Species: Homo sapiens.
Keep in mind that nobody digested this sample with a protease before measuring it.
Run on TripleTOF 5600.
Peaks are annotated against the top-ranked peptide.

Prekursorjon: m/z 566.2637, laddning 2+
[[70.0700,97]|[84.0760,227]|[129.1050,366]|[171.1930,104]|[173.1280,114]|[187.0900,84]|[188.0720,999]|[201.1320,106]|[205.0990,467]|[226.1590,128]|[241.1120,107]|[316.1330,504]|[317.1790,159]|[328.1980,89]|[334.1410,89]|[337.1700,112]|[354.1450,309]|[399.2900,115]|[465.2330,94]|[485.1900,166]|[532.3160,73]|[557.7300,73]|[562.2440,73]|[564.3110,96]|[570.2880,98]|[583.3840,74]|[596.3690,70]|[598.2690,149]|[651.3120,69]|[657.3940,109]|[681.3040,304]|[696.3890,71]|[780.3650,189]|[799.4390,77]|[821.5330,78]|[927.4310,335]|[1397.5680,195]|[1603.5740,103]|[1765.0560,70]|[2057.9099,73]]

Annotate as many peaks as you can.
ion	m/z
y1 +W	205.0990
y2 +E	334.1410
b3 +TDH	354.1450
b4 +M	485.1900
b5 +L	598.2690
b8 +TVE	927.4310
y1-H2O	187.0900
y2-H2O	316.1330
b6-H2O	681.3040
b7-H2O	780.3650

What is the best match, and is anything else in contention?
TDHMLTVEW
Match confidence: 0.99
Lower-ranked matches: none found